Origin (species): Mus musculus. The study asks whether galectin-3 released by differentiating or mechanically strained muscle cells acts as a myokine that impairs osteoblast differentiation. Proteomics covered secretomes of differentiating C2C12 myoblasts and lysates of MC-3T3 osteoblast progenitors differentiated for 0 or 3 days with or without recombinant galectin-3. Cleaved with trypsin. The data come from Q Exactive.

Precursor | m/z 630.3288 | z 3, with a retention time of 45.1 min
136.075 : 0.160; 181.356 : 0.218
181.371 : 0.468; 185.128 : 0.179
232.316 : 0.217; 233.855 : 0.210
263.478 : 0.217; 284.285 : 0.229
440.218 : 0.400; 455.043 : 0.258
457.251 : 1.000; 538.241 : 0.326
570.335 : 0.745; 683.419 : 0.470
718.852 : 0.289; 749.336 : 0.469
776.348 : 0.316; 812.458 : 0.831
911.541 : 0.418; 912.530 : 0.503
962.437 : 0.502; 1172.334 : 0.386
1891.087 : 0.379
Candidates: {"MRYSPNTQVEILPQGR": "90%"}
Calculated monoisotopic mass: 1887.9625 Da; Precursor mass error: +1.1 ppm; Matched intensity: 52%; Cleavages seen: 7 of 15; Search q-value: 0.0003; Protein: Macrophage-capping protein (Capg, P24452); Organism: Mus musculus; Observed mass: 1887.965 Da; Order taken from the database: M1-S4, P5-N6, T7-Q8, P13-R16
Identified fragments: 457.251 y4; 570.335 y5; 683.419 y6; 812.458 y7; 911.541 y8; 538.241 b4; 749.336 b6; 440.218 y4-NH3; 136.075 immonium Y